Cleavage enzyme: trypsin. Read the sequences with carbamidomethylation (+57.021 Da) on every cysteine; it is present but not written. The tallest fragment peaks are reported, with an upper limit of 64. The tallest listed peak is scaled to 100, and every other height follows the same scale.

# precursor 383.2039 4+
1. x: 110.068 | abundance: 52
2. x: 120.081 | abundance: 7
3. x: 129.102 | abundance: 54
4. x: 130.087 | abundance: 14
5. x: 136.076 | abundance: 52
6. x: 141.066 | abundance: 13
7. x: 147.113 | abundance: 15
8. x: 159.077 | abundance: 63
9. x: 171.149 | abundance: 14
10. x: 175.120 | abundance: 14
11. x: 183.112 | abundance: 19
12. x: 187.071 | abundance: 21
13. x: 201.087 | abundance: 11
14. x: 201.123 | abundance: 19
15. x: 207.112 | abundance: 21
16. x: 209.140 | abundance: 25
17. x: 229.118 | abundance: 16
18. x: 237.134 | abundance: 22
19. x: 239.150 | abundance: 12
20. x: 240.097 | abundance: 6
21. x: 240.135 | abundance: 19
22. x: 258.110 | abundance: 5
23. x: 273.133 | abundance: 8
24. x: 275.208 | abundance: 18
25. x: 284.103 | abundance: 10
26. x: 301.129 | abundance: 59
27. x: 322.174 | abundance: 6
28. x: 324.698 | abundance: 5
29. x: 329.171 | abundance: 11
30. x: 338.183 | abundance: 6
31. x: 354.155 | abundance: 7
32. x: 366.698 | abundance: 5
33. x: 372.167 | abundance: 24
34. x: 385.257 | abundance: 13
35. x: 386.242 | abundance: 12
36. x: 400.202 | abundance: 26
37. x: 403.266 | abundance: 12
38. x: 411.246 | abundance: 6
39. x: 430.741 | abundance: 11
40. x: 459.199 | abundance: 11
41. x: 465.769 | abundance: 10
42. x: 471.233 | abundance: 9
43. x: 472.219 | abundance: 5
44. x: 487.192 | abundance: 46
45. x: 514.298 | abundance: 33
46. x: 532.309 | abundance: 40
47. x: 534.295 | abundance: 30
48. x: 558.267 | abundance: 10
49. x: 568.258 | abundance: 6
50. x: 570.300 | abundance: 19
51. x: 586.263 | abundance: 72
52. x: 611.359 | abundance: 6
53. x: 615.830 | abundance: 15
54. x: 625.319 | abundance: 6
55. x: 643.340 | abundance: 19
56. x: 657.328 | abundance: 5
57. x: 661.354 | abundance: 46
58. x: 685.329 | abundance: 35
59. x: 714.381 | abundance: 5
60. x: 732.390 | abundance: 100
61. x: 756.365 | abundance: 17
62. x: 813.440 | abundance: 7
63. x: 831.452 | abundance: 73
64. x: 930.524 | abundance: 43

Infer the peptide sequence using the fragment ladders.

The precursor has m/z 383.2039 and charge 4+, which gives a neutral mass of 1528.786 Da.

With water plus a proton (19.018) as the starting point, the y ladder from the C-terminus reads:
y1 147.113: +128.095 = K
y2 275.208: +128.095 = K
y3 403.266: +128.058 = Q
y4 532.309: +129.043 = E
y5 661.354: +129.045 = E
y6 732.390: +71.036 = A
y7 831.452: +99.062 = V
y8 930.524: +99.072 = V
Mass difference, last y ion to MH+: 599.27 = a stretch of undetermined residues

From these steps alone: {599.27}VVAEEQKK.

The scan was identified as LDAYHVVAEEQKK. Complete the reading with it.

599.27: LDAYH, 599.270 by calculation
Its calculated mass is 1528.789 Da, and the precursor gives 1528.786.

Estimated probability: 99%
Peak identities: 147.113 y1 | 275.208 y2 | 403.266 y3 | 532.309 y4 | 661.354 y5 | 732.390 y6 | 366.698 y6²⁺ | 831.452 y7 | 930.524 y8 | 465.769 y8²⁺ | 534.295 y9²⁺ | 615.830 y10²⁺ | 229.118 b2 | 129.102 y1-H2O | 130.087 y1-NH3 | 385.257 y3-H2O | 386.242 y3-NH3 | 514.298 y4-H2O | 643.340 y5-H2O | 322.174 y5-H2O²⁺ | 714.381 y6-H2O | 813.440 y7-H2O | 201.123 a2 | 159.077 DA-CO internal | 187.071 DA internal | 201.087 AE internal | 209.140 HV-CO internal | 237.134 HV internal | 240.097 EQ-H2O internal | 258.110 EQ internal | 273.133 YH-CO internal | 301.129 YH internal | 372.167 AYH internal | 471.233 AYHV internal | 487.192 DAYH internal | 136.076 immonium Y